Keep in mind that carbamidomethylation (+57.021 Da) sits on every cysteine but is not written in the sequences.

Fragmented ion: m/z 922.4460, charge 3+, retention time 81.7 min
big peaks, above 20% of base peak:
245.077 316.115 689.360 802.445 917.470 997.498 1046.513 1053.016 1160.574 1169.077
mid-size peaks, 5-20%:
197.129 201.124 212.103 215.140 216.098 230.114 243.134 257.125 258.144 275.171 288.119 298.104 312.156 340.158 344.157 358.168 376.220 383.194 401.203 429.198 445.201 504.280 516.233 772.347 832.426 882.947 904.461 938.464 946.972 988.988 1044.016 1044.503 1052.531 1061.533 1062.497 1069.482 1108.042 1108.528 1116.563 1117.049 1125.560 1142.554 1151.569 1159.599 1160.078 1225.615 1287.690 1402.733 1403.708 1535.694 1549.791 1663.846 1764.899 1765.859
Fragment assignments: 201.124 = internal-LS | 212.103 = internal-QT-H2O | 215.140 = internal-EL-CO | 216.098 = internal-SQ | 230.114 = internal-QT | 243.134 = internal-EL | 245.077 = internal-DE | 257.125 = internal-QQ | 258.144 = y2-NH3 | 275.171 = y2 | 288.119 = a3 | 298.104 = b3-H2O | 316.115 = b3 | 344.157 = internal-SQQ | 376.220 = y3 | 401.203 = a4 | 429.198 = b4 | 504.280 = y4 | 516.233 = b5 | 689.360 = y6 | 772.347 = b7 | 802.445 = y7 | 832.426 = y14(2+) | 882.947 = y15(2+) | 917.470 = y8 | 938.464 = y16-NH3(2+) | 946.972 = y16(2+) | 988.988 = y17-NH3(2+) | 997.498 = y17(2+) | 1046.513 = y9 | 1052.531 = y18-H2O(2+) | 1053.016 = y18-NH3(2+) | 1061.533 = y18(2+) | 1116.563 = y19-H2O(2+) | 1117.049 = y19-NH3(2+) | 1125.560 = y19(2+) | 1159.599 = y10 | 1160.078 = y20-H2O(2+) | 1160.574 = y20-NH3(2+) | 1169.077 = y20(2+) | 1225.615 = y21(2+) | 1287.690 = y11 | 1402.733 = y12 | 1549.791 = y13 | 1663.846 = y14 | 1764.899 = y15
Sequence: ADELSQQTQTNFDKLEDLGQQTQK (firm, 99%)
Formula: C115H185N33O46
Calculated monoisotopic mass: 2764.3151 Da
Error: +0.4 ppm
Intensity explained: 85%
Species: Bombyx mori
Residues the ladder does not order: A1-E3, G19-Q20, Q23-K24

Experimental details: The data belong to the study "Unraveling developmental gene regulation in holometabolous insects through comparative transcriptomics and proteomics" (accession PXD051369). Taxonomy: Bombyx mori. Proteolysis: trypsin. The peptide ions were fragmented by HCD; the mass spectrometer was Orbitrap Exploris 480.